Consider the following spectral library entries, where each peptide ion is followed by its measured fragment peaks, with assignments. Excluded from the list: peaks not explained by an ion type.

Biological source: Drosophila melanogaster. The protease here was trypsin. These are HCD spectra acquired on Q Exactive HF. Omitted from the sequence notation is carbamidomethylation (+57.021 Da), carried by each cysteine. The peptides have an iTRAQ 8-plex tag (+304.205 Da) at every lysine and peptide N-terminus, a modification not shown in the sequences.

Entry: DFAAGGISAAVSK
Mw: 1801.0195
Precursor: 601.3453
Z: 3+
MZ: [823.413, 538.342, 451.310, 420.234, 638.330, 637.407, 709.371, 766.386, 305.206, 567.300, 708.443, 230.111, 866.523]
I: [999, 896, 572, 397, 387, 271, 255, 251, 230, 215, 76, 68, 63]
ann: ["b6+", "y2+", "y1+", "b1+", "b3+", "y3+", "b4+", "b5+", "tag ion", "b2+", "y4+", "SAA internal", "y6+"]
Confidence: 0.99

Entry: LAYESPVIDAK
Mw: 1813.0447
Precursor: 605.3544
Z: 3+
MZ: [136.075, 451.314, 489.329, 418.292, 637.376, 522.353, 305.208, 850.451, 868.465, 652.391, 781.430, 750.458, 102.055, 390.294, 461.336, 624.394]
I: [999, 836, 779, 668, 467, 430, 341, 286, 269, 262, 235, 232, 199, 81, 65, 60]
ann: ["imm(Y)", "y1+", "b2+", "b1+", "y3+", "y2+", "tag ion", "b5-H2O+", "b5+", "b3+", "b4+", "y4+", "imm(E)", "a1+", "a2+", "a3+"]
Confidence: 0.99

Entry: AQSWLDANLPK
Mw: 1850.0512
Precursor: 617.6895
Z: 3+
MZ: [548.363, 159.090, 451.311, 504.299, 591.333, 376.243, 274.686, 573.322, 777.413, 1005.517, 305.207, 229.115, 159.075, 749.414, 1190.580, 301.110, 187.069, 759.393, 186.086, 1076.548, 890.481, 101.070, 246.121, 661.445, 574.312, 274.116, 476.308]
I: [999, 616, 421, 345, 335, 315, 224, 219, 200, 173, 155, 118, 115, 109, 100, 96, 92, 59, 52, 51, 50, 44, 38, 38, 35, 34, 34]
ann: ["y2+", "imm(W)", "y1+", "b2+", "b3+", "b1+", "y2++", "b3-H2O+", "b4+", "b6+", "tag ion", "LD internal", "DA-CO internal", "a4+", "b8+", "DAN internal", "DA internal", "b4-H2O+", "AN internal", "b7+", "b5+", "imm(Q)", "SW-CO internal", "y3+", "b3-NH3+", "SW internal", "a2+"]
Confidence: 0.99

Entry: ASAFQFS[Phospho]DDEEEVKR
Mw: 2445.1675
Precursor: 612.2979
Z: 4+
MZ: [534.311, 376.243, 445.264, 463.273, 175.117, 101.070, 516.300, 305.207, 102.054, 681.383, 506.319, 547.303, 770.367, 482.784, 604.822, 696.839, 112.086, 653.383, 435.276, 809.434]
I: [999, 606, 528, 527, 430, 377, 359, 318, 317, 270, 175, 143, 138, 126, 107, 77, 76, 75, 74, 72]
ann: ["b3+", "b1+", "b2-H2O+", "b2+", "y1+", "imm(Q)", "b3-H2O+", "tag ion", "imm(E)", "b4+", "a3+", "y6++", "y10-H3PO4++", "y5++", "y7++", "y9-H3PO4++", "imm(R-NH3)", "a4+", "a2+", "b5+"]
Confidence: 0.99